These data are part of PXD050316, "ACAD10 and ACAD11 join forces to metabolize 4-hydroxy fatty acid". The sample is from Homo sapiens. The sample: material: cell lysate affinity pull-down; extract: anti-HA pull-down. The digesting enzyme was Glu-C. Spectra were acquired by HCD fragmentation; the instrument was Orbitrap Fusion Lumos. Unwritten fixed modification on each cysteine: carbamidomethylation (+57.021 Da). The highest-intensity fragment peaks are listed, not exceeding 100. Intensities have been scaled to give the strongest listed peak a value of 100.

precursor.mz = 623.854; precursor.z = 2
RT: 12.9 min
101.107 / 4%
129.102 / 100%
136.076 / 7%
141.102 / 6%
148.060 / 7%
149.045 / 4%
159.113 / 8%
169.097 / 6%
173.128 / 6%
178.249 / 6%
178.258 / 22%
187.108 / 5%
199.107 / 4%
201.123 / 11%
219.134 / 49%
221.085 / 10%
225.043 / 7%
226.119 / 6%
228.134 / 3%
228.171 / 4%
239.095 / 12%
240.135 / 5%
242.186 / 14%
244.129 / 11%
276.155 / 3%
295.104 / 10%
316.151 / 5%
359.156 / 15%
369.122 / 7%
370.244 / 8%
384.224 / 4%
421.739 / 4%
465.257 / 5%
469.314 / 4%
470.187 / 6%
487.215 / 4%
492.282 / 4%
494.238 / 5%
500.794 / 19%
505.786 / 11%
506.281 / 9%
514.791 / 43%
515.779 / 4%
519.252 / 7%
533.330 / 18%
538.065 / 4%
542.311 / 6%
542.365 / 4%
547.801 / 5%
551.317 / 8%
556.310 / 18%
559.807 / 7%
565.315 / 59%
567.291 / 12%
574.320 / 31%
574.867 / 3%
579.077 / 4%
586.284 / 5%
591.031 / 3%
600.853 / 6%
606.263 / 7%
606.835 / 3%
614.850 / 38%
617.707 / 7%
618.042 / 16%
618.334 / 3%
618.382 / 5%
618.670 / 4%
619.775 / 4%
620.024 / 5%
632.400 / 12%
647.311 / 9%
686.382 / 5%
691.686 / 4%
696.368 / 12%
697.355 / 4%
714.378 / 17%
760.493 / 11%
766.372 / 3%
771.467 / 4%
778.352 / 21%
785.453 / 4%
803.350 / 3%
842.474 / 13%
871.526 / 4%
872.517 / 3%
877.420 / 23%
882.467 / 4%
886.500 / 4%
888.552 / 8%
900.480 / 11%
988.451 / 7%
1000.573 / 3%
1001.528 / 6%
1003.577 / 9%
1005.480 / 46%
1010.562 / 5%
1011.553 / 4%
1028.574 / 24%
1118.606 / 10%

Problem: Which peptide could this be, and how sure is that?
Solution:
1. KDDQKVKSVTV 0.99

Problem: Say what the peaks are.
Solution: 565.315 is b10^2, 219.134 is y2, 514.791 is b9^2, 614.850 is prec-H2O^2, 1028.574 is b9, 533.330 is y5, 556.310 is b10-H2O^2, 714.378 is b6, 359.156 is b3, 842.474 is b7, 696.368 is b6-H2O, 632.400 is y6, 244.129 is b2, 201.123 is y2-H2O, 505.786 is b9-H2O^2, 760.493 is y7, 1118.606 is y10, 506.281 is b9-NH3^2, 1003.577 is y9, 159.113 is int. SV-CO, 888.552 is y8, 559.807 is y10^2, 169.097 is int. SV-H2O, 470.187 is b4-NH3, 226.119 is b2-H2O, 465.257 is b8^2, 686.382 is a6, 1010.562 is b9-H2O, 187.108 is int. SV, 697.355 is b6-NH3, 421.739 is b7^2, 871.526 is y8-NH3, 228.171 is int. KV, 487.215 is b4, 101.107 is a1, 1011.553 is b9-NH3, 1000.573 is a9

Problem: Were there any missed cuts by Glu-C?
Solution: None.

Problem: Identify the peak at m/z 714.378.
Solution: The peak at m/z 714.378 is b6: the first 6 residues (KDDQKV), charge 1+.

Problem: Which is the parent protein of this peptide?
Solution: E3 ubiquitin-protein ligase RBBP6 (RBBP6, Q7Z6E9), residues 1782 to 1792.